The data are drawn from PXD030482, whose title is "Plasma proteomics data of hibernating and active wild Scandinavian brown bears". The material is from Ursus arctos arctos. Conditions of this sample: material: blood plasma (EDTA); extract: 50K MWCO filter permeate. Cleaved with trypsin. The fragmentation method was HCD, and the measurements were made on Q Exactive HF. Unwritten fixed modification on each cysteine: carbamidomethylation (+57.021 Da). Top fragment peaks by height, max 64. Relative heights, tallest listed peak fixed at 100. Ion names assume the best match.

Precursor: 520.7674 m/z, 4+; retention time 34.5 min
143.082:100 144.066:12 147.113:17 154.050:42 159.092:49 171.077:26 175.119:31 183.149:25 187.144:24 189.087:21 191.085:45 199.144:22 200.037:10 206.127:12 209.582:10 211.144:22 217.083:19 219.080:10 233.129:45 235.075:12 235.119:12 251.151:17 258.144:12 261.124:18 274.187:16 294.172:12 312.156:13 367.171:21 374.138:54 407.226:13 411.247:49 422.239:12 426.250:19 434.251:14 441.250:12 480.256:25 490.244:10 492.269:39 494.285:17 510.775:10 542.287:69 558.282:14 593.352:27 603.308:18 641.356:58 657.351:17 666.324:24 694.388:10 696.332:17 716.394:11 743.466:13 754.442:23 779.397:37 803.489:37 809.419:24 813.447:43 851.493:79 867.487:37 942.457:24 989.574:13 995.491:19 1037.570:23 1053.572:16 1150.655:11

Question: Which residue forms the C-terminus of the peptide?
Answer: Arginine, symbol R.

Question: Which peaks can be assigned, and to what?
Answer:
175.119  y1
274.187  y2
411.247  y3
206.127  y3^2+
542.287  y4
641.356  y5
754.442  y6
851.493  y7
426.250  y7^2+
1037.570  y8
1150.655  y9
235.075  b2
510.775  y8-17^2+
171.077  b2-64
367.171  internal TQH
441.250  internal PLVM
480.256  internal ITQH
159.092  imm. W

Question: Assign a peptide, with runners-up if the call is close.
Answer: SM[Oxidation]DTITQHLWPLVMHVR
ID confidence: fairly high, 95%
Other candidates: none in contention

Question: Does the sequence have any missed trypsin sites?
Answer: No missed cleavages.

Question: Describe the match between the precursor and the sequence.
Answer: The theoretical m/z is 520.7671, which gives an error of +0.5 ppm.

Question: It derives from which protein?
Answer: Apolipoprotein E (APOE, A0A384BKM2, Ursus maritimus), residues 197 to 213.